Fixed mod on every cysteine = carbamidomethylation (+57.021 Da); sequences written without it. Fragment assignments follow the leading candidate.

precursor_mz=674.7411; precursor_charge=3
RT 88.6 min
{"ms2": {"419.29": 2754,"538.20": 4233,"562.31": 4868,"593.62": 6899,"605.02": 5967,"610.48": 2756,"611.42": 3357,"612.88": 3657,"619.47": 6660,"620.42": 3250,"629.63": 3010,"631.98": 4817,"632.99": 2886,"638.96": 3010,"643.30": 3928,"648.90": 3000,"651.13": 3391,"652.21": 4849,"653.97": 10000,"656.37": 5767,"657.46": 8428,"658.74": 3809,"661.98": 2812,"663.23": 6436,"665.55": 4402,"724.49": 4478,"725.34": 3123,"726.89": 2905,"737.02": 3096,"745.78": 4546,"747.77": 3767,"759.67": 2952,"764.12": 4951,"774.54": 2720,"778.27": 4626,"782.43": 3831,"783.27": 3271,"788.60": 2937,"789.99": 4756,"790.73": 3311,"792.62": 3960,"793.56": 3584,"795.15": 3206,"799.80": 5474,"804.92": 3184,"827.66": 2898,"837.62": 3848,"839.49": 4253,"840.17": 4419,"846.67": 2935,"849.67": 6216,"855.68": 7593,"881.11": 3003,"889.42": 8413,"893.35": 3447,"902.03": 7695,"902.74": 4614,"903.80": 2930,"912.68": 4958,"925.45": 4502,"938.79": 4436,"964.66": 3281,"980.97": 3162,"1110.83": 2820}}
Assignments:
799.80: y7
912.68: y8
593.62: y11^2
610.48: b6
724.49: b7
837.62: b8
419.29: b8^2
1110.83: b11
789.99: b15^2
839.49: b16^2
938.79: b18^2
Rank 1: ARGLPDNISSVLNKLVVVK
Conf.: secure, 99%
Precursor error: +0.9 ppm | Matched intensity: 17% | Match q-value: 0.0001 | Precursor neutral mass: 2021.201 Da | Order taken from the database: A1-D6, S9-V11, N13-L15

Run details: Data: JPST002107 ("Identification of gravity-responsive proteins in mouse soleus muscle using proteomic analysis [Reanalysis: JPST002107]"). The biological material was derived from Mus musculus. The protease used was trypsin. The spectra come from LTQ Orbitrap Elite, and fragmentation was by CID. MS2 resolution: low (0.5 m/z tolerance).